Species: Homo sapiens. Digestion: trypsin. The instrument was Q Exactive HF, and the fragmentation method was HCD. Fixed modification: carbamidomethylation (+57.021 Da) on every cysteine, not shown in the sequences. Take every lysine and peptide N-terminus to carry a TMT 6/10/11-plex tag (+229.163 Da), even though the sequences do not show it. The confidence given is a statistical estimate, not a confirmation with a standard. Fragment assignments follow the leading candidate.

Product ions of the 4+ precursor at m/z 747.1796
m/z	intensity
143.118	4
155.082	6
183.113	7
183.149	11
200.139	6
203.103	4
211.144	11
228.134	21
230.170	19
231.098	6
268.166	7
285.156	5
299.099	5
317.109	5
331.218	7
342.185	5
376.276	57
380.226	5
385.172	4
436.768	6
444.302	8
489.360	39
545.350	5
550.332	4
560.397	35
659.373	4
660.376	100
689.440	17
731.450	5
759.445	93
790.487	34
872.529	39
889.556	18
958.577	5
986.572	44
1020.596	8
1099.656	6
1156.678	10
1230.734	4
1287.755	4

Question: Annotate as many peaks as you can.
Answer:
m/z 376.276: y1
m/z 489.360: y2
m/z 560.397: y3
m/z 689.440: y4
m/z 790.487: y5
m/z 889.556: y6
m/z 1020.596: y7
m/z 1230.734: y9
m/z 1287.755: y10
m/z 331.218: b1
m/z 444.302: b2
m/z 545.350: b3
m/z 660.376: b4
m/z 759.445: b5
m/z 872.529: b6
m/z 986.572: b7
m/z 1099.656: b8
m/z 1156.678: b9
m/z 436.768: y6-NH3++
m/z 731.450: a5
m/z 958.577: a7
m/z 155.082: int GP
m/z 183.149: int PL-CO
m/z 200.139: int IN-CO
m/z 203.103: int TE-CO
m/z 211.144: int PL
m/z 228.134: int IN
m/z 231.098: int TE
m/z 268.166: int LGP
m/z 285.156: int NIG
m/z 317.109: int GGSD
m/z 342.185: int PLM
m/z 230.170: intact tag

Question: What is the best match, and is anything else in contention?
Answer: TITDVINIGIGGSDLGPLMVTEALK
Match confidence: secure

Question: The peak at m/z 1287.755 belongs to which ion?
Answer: What appears at m/z 1287.755 is y10, namely the last 10 residues (GPLMVTEALK), charge 1+.